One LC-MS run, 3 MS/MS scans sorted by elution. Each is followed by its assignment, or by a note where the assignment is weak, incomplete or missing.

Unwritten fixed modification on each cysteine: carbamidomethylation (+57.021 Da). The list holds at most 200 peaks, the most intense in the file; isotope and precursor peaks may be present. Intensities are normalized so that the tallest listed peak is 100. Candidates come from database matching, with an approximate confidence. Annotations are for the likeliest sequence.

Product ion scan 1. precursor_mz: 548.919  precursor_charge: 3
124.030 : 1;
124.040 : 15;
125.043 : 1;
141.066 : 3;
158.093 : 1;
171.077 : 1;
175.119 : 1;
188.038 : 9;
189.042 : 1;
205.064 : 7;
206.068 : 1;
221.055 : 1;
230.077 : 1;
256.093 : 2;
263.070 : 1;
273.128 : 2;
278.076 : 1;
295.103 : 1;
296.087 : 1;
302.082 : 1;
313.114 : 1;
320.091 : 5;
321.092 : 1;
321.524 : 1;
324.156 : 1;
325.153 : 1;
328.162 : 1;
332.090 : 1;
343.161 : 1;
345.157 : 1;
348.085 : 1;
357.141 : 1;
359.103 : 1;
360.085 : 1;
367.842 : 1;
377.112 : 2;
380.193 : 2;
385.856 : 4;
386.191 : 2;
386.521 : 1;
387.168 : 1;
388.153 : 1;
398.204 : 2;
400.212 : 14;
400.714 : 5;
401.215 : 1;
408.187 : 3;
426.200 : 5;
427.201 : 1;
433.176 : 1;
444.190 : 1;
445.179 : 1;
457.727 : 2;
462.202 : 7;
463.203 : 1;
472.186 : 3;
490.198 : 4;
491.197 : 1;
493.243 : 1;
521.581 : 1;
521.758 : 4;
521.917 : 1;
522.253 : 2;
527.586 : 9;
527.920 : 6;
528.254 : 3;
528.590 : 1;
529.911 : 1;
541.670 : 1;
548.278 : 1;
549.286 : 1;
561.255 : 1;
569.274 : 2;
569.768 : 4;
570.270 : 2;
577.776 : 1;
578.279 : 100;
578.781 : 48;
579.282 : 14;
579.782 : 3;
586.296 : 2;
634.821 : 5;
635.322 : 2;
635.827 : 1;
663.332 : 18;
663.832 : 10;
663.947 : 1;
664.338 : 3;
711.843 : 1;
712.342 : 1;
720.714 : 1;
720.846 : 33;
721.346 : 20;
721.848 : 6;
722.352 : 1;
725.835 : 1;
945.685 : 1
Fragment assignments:
  141.066 b2-CH4SO
  158.093 y1-NH3
  171.077 int. P(ox)G
  175.119 y1
  205.064 b2
  206.068 b2 isotope
  256.093 b3-CH4SO
  263.070 int. M(ox)D
  302.082 b3-H2O
  313.114 b4-CH4SO
  320.091 b3
  321.092 b3 isotope
  328.162 y3-NH3
  357.141 int. P(ox)GAD
  359.103 b4-H2O
  377.112 b4
  400.212 y8²⁺
  400.714 y8²⁺ isotope
  401.215 y8²⁺ 2nd isotope
  426.200 b5-CH4SO
  427.201 b5-CH4SO isotope
  433.176 int. M(ox)DGL
  457.727 y9²⁺
  462.202 a5
  463.203 a5 isotope
  472.186 b5-H2O
  490.198 b5
  491.197 b5 isotope
  493.243 y10²⁺
  521.758 y11²⁺
  527.586 precursor-CH4SO³⁺
  527.920 precursor-CH4SO³⁺ isotope
  528.254 precursor-CH4SO³⁺ 2nd isotope
  528.590 precursor-CH4SO³⁺ 3rd isotope
  529.911 y16³⁺
  569.274 y6-NH3
  569.768 y12-NH3²⁺
  570.270 y12-NH3²⁺ isotope
  578.279 y12²⁺
  578.781 y12²⁺ isotope
  579.282 y12²⁺ 2nd isotope
  579.782 y12²⁺ 3rd isotope
  586.296 y6
  634.821 y13²⁺
  635.322 y13²⁺ isotope
  635.827 y13²⁺ 2nd isotope
  663.332 y14²⁺
  663.832 y14²⁺ isotope
  664.338 y14²⁺ 2nd isotope
  711.843 y15-H2O²⁺
  720.846 y15²⁺
  721.346 y15²⁺ isotope
  721.848 y15²⁺ 2nd isotope
  722.352 y15²⁺ 3rd isotope
Putative peptide: GM(ox)DGLP(ox)GADGRP(ox)GAP(ox)GR
How sure: 75%
Runners-up: none of these (25%)

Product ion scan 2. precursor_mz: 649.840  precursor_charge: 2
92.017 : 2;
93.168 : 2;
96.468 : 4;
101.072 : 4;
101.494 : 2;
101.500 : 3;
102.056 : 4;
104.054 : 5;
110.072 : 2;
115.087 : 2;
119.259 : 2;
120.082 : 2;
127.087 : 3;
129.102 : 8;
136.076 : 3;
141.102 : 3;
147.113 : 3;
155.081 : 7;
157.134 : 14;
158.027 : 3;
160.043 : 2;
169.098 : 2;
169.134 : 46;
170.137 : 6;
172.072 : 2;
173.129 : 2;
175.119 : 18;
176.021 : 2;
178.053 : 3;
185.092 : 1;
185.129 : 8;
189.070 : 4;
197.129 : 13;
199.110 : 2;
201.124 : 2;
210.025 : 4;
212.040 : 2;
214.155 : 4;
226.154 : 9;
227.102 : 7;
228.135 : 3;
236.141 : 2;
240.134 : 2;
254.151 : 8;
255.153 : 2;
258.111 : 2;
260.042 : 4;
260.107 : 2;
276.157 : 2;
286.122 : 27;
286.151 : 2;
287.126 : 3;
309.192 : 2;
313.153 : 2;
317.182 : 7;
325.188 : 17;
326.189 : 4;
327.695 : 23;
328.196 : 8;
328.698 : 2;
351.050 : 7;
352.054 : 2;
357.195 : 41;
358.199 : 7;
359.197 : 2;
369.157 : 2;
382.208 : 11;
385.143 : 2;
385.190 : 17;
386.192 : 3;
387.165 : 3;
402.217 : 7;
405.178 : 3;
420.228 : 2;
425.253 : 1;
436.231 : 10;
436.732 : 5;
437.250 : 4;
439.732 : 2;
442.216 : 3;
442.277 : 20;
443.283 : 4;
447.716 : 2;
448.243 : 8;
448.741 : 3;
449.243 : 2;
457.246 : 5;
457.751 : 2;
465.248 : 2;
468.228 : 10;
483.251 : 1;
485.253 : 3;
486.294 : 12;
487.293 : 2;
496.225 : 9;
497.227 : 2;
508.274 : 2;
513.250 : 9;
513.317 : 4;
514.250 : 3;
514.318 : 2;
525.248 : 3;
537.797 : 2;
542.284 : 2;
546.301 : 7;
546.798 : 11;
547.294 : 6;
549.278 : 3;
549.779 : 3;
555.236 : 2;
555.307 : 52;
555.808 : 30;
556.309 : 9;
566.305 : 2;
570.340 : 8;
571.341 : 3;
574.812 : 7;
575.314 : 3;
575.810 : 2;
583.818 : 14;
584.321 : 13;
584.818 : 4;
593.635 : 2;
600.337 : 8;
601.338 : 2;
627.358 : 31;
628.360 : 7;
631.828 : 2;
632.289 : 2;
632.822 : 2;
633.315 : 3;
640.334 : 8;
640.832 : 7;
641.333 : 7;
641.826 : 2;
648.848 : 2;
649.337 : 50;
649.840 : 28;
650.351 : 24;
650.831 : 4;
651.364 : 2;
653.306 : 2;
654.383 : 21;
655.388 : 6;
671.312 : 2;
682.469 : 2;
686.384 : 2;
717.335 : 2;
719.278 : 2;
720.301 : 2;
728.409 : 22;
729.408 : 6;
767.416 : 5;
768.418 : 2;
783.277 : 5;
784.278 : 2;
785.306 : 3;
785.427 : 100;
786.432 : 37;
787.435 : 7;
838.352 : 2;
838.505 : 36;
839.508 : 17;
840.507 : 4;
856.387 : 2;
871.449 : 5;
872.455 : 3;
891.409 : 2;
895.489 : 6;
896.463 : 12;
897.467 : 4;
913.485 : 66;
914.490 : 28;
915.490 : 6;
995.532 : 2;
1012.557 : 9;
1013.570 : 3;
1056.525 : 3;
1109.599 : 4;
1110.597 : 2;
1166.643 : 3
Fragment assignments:
  101.072 immonium Q
  104.054 immonium M
  127.087 int. GP-CO
  141.102 int. AP-CO
  155.081 int. GP
  169.098 int. AP
  169.134 int. PV-CO
  170.137 int. PV-CO isotope
  175.119 y1
  189.070 b2
  197.129 int. PV
  228.135 int. VQ
  240.134 int. APA
  254.151 int. GPV
  255.153 int. GPV isotope
  286.122 b3
  287.126 b3 isotope
  325.188 int. PVQ
  326.189 int. PVQ isotope
  357.195 a4
  358.199 a4 isotope
  382.208 int. GPVQ
  385.190 b4
  386.192 b4 isotope
  425.253 y4-NH3
  442.277 y4
  443.283 y4 isotope
  448.243 y10-H2O²⁺
  448.741 y10-H2O²⁺ isotope
  449.243 y10-H2O²⁺ 2nd isotope
  457.246 y10²⁺
  457.751 y10²⁺ isotope
  485.253 a5
  496.225 b5-NH3
  497.227 b5-NH3 isotope
  513.250 b5
  513.317 y5
  514.250 b5 isotope
  514.318 y5 isotope
  546.301 y12-H2O²⁺
  546.798 y12-NH3²⁺
  555.307 y12²⁺
  555.808 y12²⁺ isotope
  556.309 y12²⁺ 2nd isotope
  570.340 y6
  571.341 y6 isotope
  574.812 y13-H2O²⁺
  575.314 y13-H2O²⁺ isotope
  575.810 y13-H2O²⁺ 2nd isotope
  583.818 y13²⁺
  584.321 y13²⁺ isotope
  584.818 y13²⁺ 2nd isotope
  627.358 y7
  628.360 y7 isotope
  640.334 precursor-H2O²⁺
  640.832 precursor-H2O²⁺ isotope
  641.333 precursor-H2O²⁺ 2nd isotope
  649.337 precursor²⁺
  649.840 precursor²⁺ isotope
  653.306 b7-H2O
  671.312 b7
  728.409 y8
  729.408 y8 isotope
  767.416 y9-H2O
  768.418 y9-H2O isotope
  785.427 y9
  786.432 y9 isotope
  787.435 y9 2nd isotope
  896.463 y10-NH3
  897.467 y10-NH3 isotope
  913.485 y10
  914.490 y10 isotope
  915.490 y10 2nd isotope
  995.532 y11-NH3
  1012.557 y11
  1109.599 y12
  1110.597 y12 isotope
Putative peptide: MGPVQGTGGAPAVR as its M+1 isotope
How sure: 99%
Elemental formula: C54H92N18O17S
Theoretical neutral mass: 1296.6609 Da
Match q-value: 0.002
Taxon: Pristionchus pacificus

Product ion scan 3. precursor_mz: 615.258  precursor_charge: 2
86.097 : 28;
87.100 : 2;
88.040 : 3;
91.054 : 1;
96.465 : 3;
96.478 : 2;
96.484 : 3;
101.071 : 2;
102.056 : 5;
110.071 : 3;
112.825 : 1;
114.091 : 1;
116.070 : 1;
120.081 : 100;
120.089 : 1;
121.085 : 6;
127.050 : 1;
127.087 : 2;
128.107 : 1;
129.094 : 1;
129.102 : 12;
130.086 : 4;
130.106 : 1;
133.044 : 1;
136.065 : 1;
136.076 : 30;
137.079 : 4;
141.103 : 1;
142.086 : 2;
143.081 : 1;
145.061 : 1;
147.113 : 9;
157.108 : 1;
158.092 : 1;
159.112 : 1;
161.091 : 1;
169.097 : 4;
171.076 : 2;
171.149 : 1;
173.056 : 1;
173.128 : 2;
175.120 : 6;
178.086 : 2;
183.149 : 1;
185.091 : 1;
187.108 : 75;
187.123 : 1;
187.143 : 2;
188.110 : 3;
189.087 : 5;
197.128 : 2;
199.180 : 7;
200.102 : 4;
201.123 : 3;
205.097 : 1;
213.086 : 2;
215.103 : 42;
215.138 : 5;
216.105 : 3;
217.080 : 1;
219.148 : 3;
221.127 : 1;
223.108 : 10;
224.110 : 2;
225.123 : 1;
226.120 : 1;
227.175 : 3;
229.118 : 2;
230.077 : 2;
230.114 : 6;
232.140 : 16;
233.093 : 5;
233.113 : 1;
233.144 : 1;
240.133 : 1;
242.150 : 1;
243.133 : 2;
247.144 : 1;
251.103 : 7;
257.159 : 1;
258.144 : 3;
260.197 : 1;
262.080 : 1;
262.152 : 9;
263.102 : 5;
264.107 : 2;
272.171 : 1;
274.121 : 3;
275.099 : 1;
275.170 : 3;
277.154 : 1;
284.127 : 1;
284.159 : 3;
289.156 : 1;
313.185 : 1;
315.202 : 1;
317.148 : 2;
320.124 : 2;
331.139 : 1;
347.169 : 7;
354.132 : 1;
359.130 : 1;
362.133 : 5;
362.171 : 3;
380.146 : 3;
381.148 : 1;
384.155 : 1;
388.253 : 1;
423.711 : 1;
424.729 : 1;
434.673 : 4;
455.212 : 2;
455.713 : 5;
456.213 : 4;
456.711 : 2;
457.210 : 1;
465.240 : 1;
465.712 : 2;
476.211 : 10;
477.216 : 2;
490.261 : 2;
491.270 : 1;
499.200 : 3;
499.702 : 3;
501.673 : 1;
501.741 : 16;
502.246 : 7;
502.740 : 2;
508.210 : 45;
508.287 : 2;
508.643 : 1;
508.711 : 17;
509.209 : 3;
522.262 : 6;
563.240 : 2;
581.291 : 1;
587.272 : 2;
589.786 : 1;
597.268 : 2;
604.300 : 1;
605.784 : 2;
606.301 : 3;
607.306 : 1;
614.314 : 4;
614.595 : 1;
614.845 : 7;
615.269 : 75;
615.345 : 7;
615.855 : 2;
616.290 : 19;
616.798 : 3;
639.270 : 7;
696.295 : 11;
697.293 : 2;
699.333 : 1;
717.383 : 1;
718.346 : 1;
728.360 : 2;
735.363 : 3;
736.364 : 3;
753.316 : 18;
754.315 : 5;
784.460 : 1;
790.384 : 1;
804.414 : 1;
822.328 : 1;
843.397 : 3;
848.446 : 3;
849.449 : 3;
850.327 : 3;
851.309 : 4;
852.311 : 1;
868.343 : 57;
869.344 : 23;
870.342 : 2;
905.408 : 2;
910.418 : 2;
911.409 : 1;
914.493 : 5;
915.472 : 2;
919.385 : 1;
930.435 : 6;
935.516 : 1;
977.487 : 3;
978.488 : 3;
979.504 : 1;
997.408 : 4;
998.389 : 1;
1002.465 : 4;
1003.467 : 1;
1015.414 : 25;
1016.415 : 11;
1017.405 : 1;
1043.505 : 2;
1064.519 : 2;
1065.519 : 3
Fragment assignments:
  88.040 a1
  102.056 immonium E
  120.081 immonium F
  121.085 immonium F isotope
  136.076 immonium Y
  137.079 immonium Y isotope
  145.061 int. N(deam)G-CO
  157.108 y1-H2O
  158.092 y1-NH3
  173.056 int. N(deam)G
  175.120 y1
  187.108 a2
  188.110 a2 isotope
  215.103 b2
  216.105 b2 isotope
  219.148 int. VF-CO
  230.077 int. N(deam)GG
  232.140 y2
  233.144 y2 isotope
  247.144 int. VF
  263.102 int. FN(deam)
  264.107 int. FN(deam) isotope
  320.124 int. FN(deam)G
  347.169 y3
  362.171 b3
  434.673 y8²⁺
  476.211 y4
  477.216 y4 isotope
  499.200 y9-H2O²⁺
  499.702 y9-NH3²⁺
  508.210 y9²⁺
  508.711 y9²⁺ isotope
  509.209 y9²⁺ 2nd isotope
  639.270 y5
  696.295 y6
  697.293 y6 isotope
  753.316 y7
  754.315 y7 isotope
  850.327 y8-H2O
  851.309 y8-NH3
  852.311 y8-NH3 isotope
  868.343 y8
  869.344 y8 isotope
  870.342 y8 2nd isotope
  997.408 y9-H2O
  1015.414 y9
  1016.415 y9 isotope
Putative peptide: DVFN(deam)GGYEDGR
How sure: 99%
Elemental formula: C52H72N14O21
Theoretical neutral mass: 1228.4996 Da
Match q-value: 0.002
Taxon: Pristionchus pacificus

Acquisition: The study's record names Caenorhabditis briggsae and Pristionchus pacificus. Sample details: material: whole animals (gravid adults); genotype: wild type; treatment: IgG control (rabbit IgG); time: adult; extract: immunoprecipitation. Proteolysis: trypsin. Acquired on Q Exactive Plus with HCD.